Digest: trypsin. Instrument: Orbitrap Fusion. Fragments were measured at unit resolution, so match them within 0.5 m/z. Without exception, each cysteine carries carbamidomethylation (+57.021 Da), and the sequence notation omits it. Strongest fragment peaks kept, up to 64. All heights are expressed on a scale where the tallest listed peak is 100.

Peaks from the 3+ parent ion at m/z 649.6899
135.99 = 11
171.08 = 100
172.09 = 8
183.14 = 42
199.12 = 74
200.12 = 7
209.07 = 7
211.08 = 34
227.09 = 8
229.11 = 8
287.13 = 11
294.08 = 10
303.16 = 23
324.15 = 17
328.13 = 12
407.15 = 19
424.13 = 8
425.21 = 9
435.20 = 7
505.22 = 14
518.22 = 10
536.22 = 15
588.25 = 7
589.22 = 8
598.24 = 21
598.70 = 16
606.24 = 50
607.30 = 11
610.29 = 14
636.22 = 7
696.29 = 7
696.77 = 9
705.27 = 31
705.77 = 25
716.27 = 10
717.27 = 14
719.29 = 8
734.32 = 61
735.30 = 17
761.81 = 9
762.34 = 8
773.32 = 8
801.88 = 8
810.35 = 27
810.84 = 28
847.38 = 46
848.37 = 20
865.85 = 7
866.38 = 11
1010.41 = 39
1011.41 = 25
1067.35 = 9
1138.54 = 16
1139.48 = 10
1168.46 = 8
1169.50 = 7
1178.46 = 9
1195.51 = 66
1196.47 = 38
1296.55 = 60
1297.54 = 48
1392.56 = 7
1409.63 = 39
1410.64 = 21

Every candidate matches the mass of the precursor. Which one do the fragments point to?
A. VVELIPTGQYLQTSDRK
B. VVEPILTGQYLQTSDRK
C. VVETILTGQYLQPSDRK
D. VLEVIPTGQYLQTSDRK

Candidate B: VVEPILTGQYLQTSDRK.

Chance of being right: 99%
Fragment matches:
ion	m/z
a(2)	171.08
b(2)	199.12
y(10)	1195.51
y(6)	734.32
y(11)	1296.55
y(5)	606.24
y(11) M+1	1297.54
y(7)	847.38
y(12)	1409.63
y(8)	1010.41
y(10) M+1	1196.47
y(12)++	705.27
y(14)++	810.84
y(8) M+1	1011.41
y(2)	303.16
y(12) M+1	1410.64
y(10)++ or b(11)-H2O++	598.24
y(7) M+1	848.37
b(4)-H2O	407.15
y(6) M+1	735.30
y(9)	1138.54
y(6)-NH3	717.27
y(4)	505.22
b(3)	328.13
imm. Y	135.99
y(6)-H2O	716.27
y(9) M+1	1139.48
b(4)	425.21
y(13)++	761.81
y(10)-NH3	1178.46
y(5)-NH3 or y(10)-H2O++	589.22
y(14)-NH3++ or y(14)-H2O++	801.88
y(7)++	424.13
y(15)-H2O++	865.85
y(12)-H2O++	696.29
y(5)-H2O	588.25
y(12)-NH3	1392.56